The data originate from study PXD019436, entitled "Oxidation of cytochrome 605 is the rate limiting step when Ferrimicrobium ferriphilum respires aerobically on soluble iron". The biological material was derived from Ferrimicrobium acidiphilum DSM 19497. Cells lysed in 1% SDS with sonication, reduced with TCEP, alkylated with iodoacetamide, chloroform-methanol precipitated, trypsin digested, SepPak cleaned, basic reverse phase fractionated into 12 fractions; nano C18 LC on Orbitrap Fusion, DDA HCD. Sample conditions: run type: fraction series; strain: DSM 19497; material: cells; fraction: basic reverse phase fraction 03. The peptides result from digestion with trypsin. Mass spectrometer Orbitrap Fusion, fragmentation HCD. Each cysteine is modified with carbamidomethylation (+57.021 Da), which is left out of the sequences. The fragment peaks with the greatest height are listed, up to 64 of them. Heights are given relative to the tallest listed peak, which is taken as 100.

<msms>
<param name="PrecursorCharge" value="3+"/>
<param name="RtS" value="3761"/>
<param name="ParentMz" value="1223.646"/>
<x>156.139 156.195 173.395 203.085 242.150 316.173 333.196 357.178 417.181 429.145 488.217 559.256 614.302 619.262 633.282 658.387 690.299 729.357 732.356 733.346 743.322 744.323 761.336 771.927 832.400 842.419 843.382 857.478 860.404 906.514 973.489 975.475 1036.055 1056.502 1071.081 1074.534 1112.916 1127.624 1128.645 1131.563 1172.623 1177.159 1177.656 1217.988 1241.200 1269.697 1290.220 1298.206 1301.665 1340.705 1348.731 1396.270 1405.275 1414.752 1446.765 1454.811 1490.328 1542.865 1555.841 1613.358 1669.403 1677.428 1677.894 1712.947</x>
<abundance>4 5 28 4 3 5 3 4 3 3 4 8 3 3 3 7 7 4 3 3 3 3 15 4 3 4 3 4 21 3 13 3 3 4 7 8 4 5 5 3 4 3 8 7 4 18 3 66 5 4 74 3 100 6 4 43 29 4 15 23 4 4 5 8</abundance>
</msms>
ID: AMLQDMAVLTGGQVIAEEVGLKLENATLDLLGEAR - 99%
Modifications: none | Elemental formula: C158H270N42O53S2 | Calculated mass: 3667.9165 Da | Share of listed intensity explained: 82% | Protein's organism: Ferrimicrobium acidiphilum
Ions assigned: b2 (203.09), int LQ (242.15), b3 (316.17), int LQD (357.18), int DMAV (417.18), int MLQD (488.22), b5 (559.26), y6 (658.39), b6 (690.30), b7-H2O (743.32), b7 (761.34), y14(2+) (771.93), b8-NH3 (843.38), b8 (860.40), y17(2+) (906.51), b9 (973.49), y20(2+) (1071.08), b10 (1074.53), y21(2+) (1127.62), b11 (1131.56), y11 (1172.62), y22(2+) (1177.16), y22(2+) isotope (1177.66), p-NH3(3+) (1217.99), y23(2+) (1241.20), y24(2+) (1269.70), y25(2+) (1298.21), y12 (1301.67), y26(2+) (1348.73), y27-H2O(2+) (1396.27), y27(2+) (1405.28), y13 (1414.75), y28(2+) (1454.81), y29(2+) (1490.33), y14 (1542.87), y30(2+) (1555.84), y31(2+) (1613.36), y16 (1712.95)